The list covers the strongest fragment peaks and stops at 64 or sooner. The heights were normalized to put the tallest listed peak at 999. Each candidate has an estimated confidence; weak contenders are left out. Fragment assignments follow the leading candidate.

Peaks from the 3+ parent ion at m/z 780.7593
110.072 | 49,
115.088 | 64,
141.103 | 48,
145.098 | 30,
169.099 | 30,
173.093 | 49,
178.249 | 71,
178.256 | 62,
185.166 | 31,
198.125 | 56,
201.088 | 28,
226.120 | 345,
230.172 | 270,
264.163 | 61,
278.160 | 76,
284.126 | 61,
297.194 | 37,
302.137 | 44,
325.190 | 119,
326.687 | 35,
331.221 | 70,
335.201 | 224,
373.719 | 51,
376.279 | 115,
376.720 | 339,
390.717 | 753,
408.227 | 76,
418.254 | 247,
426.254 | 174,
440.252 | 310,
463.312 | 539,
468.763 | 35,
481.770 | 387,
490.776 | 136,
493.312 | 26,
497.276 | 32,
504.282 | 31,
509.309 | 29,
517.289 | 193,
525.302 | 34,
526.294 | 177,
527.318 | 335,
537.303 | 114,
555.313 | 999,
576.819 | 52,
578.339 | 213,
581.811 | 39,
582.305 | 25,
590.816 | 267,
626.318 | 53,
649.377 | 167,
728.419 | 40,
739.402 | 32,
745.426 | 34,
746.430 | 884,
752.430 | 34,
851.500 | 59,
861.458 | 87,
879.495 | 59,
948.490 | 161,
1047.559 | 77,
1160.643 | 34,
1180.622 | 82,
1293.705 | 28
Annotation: {"y(1) +K(+229.16)": 376.279, "y(2) +S": 463.312, "y(3) +D": 578.339, "y(4) +A": 649.377, "y(4)++": 325.190, "y(5) +P": 746.430, "y(5)++": 373.719, "y(6) +D": 861.458, "y(7) +S": 948.490, "y(8) +V": 1047.559, "y(9) +L": 1160.643, "b(1) +(+229.16)-T": 331.221, "b(2) +S": 418.254, "b(3) +H": 555.313, "b(3)++": 278.160, "b(4)++ +P": 326.687, "b(5)++ +Q": 390.717, "b(6) +V": 879.495, "b(6)++": 440.252, "b(7)++ +T": 490.776, "b(8)++ +A": 526.294, "b(9) +E": 1180.622, "b(9)++": 590.816, "b(10) +L": 1293.705, "y(5)-H2O": 728.419, "b(3)-H2O": 537.303, "b(7)-H2O++": 481.770, "b(8)-H2O++": 517.289, "b(9)-H2O++": 581.811, "b(9)-NH3++": 582.305, "a(3)": 527.318, "a(6)": 851.500, "internal PA-CO": 141.103, "internal TA-CO": 145.098, "internal PA": 169.099, "internal TA": 173.093, "internal PQ-CO": 198.125, "internal AE": 201.088, "internal PQ": 226.120, "internal DPA": 284.126, "internal TAE": 302.137, "internal PQVTA": 497.276, "internal PQVTAE": 626.318, "Imm-H": 110.072, "tag ion": 230.172}
Ranked matches:
* (+229.16)-TSHPQVTAELVSDPADSK(+229.16)	confident
Chemical formula: C95[13C]8H168N24[15N]2O35
Error: +8.0 ppm
Matched intensity: 85%
Bonds covered: 17 of 17
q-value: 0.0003
Protein: Putative cell wall binding repeat 2-containing protein (Dhaf_4483, B8FWI6)
Protein's organism: Desulfitobacterium hafniense
Measured neutral mass: 2339.256 Da
Peptide ends: one end was not made by the enzyme
Order not shown by the fragments: none

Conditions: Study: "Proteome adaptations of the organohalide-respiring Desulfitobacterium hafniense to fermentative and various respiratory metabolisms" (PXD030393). Species: Desulfitobacterium hafniense DCB-2. Experimental condition: strain: DCB-2; material: cells; extract: OFF-Gel peptide fraction; fraction: 02. Cleaved with trypsin. Instrument: Orbitrap Fusion Lumos (fragmentation by HCD).